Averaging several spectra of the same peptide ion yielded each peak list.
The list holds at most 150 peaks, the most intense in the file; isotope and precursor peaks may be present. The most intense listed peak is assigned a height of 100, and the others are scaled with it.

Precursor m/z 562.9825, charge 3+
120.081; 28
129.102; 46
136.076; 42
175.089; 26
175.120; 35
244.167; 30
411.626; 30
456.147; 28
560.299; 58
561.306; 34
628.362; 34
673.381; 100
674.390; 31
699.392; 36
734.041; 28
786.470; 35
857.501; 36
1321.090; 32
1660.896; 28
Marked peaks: 244.167 y2, 560.299 y4, 673.381 y5, 786.470 y6, 857.501 y7, 628.362 b5, 699.392 b6, 129.102 y1-H2O, 561.306 y4 iso1, 674.390 y5 iso1
Ranked matches:
1. QRVMIAMALLC[+57.0215]RPK, probability 99%
Mods: carbamidomethylation on C11; Calculated monoisotopic mass: 1685.9255 Da; Backbone bonds with an ion: 7 of 13; Protein's organism: Escherichia coli; Order taken from the database: Q1-I5, C11-R12, P13-K14

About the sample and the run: The sample is from Escherichia coli. The peptide ions were fragmented by HCD.